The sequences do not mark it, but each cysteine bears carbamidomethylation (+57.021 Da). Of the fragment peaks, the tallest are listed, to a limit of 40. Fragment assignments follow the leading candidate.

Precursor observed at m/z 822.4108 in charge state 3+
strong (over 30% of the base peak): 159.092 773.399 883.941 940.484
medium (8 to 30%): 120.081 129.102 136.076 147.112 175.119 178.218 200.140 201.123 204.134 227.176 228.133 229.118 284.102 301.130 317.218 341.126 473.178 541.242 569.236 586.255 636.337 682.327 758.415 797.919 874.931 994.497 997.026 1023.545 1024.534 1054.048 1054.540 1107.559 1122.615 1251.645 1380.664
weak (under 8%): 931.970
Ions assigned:
* 147.112 = y1
* 204.134 = y2
* 317.218 = y3
* 636.337 = y6
* 773.399 = y7
* 1023.545 = y9
* 1122.615 = y10
* 1251.645 = y11
* 797.919 = y14^2
* 883.941 = y16^2
* 940.484 = y17^2
* 997.026 = y18^2
* 1054.048 = y19^2
* 473.178 = b4
* 586.255 = b5
* 129.102 = y1-H2O
* 874.931 = y16-H2O^2
* 931.970 = y17-NH3^2
* 341.126 = b3-H2O
* 569.236 = b5-NH3
* 682.327 = b6-NH3
* 200.140 = internal NL-CO
* 201.123 = internal EV-CO
* 227.176 = internal LL
* 228.133 = internal NL
* 229.118 = internal EV
* 301.130 = internal WN
* 159.092 = immonium W
* 1024.534 = y9 isotope
* 1054.540 = y19^2 isotope
ID: GDWNLLGDTLEEVHIHSTMIGK, 0.99
Precursor mass error: +2.0 ppm | Matched intensity: 82% | Neutral mass: 2464.211 Da

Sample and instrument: The sample: run type: standard; material: synthetic tryptic peptide pool. How were the spectra acquired? On Orbitrap Fusion ETD, using HCD. Source: synthetic peptides.